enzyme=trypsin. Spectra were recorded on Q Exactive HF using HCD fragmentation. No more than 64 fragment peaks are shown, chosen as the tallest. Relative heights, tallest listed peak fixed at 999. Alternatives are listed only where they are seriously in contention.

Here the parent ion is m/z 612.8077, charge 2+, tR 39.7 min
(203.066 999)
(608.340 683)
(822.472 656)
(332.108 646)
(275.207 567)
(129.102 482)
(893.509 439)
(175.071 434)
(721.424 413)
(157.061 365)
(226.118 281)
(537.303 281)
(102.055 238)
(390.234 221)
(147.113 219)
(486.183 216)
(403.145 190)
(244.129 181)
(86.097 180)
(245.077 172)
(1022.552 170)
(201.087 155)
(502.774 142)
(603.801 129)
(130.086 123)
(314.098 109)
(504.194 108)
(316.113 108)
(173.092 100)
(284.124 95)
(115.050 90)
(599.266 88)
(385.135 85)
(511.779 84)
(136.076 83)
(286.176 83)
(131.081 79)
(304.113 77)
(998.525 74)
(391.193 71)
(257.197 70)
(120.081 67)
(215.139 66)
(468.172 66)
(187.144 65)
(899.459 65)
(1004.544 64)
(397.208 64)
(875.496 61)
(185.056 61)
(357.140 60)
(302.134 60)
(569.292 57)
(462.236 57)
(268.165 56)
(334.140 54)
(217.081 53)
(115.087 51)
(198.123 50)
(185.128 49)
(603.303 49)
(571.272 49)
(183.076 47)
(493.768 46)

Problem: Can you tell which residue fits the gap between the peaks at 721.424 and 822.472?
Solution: Between the peaks lies a gap of 101.048, matching threonine (T), for which the residue mass is 101.048.

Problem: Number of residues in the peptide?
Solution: A total of 11 residues.

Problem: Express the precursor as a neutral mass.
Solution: 1223.601 Da = 2 × (m/z − 1.00728).

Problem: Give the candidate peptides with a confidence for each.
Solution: SDEATIAFDKK
Confidence: confident

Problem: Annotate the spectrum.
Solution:
203.066  b2
608.340  y5
822.472  y7
332.108  b3
275.207  y2
129.102  y1-H2O
893.509  y8
175.071  a2
721.424  y6
537.303  y4
102.055  imm(E)
390.234  y3
147.113  y1
486.183  b5-H2O
403.145  b4
244.129  internal-DK
86.097  imm(L/I)
245.077  internal-DE
1022.552  y9
201.087  internal-EA
502.774  y9-H2O++
603.801  prec-H2O++
130.086  y1-NH3
314.098  b3-H2O
504.194  b5
316.113  internal-DEA
173.092  internal-AT
284.124  internal-EAT-H2O
599.266  b6-H2O
385.135  b4-H2O
511.779  y9++
286.176  internal-ATI
304.113  a3
257.197  y2-H2O
120.081  imm(F)
215.139  internal-TI
187.144  internal-TI-CO
1004.544  y9-H2O
875.496  y8-H2O
185.056  b2-H2O
302.134  internal-EAT
569.292  y10++
462.236  internal-AFDK
268.165  internal-ATI-H2O
334.140  internal-AFD
217.081  internal-DE-CO
185.128  internal-IA
183.076  internal-EA-H2O